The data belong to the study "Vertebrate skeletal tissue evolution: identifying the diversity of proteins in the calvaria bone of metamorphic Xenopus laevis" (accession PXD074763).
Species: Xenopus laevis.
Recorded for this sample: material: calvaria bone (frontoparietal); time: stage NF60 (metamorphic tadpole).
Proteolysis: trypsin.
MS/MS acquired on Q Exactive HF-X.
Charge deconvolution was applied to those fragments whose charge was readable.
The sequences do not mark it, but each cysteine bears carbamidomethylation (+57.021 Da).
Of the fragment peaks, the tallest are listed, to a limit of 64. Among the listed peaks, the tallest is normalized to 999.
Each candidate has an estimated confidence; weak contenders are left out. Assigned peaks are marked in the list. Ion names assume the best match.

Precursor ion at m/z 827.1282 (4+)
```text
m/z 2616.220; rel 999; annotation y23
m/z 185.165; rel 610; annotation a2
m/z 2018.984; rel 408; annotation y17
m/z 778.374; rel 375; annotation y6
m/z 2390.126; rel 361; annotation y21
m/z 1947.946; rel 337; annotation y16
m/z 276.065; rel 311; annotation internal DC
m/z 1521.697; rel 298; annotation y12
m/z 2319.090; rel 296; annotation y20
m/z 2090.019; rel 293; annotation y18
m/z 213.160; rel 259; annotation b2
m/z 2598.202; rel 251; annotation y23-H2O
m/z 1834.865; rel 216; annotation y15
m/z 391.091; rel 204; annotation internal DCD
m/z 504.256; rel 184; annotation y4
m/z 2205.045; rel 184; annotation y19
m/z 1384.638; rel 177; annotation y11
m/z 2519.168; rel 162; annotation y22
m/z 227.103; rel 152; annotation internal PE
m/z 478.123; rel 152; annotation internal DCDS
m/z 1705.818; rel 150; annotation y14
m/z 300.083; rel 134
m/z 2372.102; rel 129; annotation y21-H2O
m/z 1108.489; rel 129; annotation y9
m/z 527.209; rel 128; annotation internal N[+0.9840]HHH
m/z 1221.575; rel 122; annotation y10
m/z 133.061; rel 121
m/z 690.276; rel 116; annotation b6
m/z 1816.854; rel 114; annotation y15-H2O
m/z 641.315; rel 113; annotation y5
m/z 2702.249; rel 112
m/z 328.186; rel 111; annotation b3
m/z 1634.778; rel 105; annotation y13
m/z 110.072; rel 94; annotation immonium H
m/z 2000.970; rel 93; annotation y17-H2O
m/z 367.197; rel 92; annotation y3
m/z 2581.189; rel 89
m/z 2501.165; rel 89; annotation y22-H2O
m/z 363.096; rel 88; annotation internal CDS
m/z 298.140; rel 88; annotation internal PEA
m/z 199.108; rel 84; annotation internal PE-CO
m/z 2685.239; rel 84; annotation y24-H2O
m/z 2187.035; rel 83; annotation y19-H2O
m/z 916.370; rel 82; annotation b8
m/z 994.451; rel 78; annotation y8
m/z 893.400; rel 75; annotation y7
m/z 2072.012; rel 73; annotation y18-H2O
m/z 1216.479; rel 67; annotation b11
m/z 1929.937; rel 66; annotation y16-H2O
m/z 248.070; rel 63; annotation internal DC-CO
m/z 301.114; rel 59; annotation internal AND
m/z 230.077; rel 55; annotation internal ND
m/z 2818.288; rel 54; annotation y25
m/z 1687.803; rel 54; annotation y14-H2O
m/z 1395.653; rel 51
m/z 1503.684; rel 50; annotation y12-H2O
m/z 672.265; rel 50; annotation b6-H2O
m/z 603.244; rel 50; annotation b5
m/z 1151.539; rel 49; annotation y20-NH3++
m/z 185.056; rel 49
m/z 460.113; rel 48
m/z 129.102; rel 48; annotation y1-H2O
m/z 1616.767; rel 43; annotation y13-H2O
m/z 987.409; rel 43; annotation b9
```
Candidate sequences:
1. IVDCDSPEANDAALEALHYINTN[+0.9840]HHHGYK (prob. 99%)
Calculated mass: 3304.4844 Da | Error: -0.2 ppm | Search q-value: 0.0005 | Precursor neutral mass: 3304.484 Da | Order taken from the database: I1-V2, G27-K29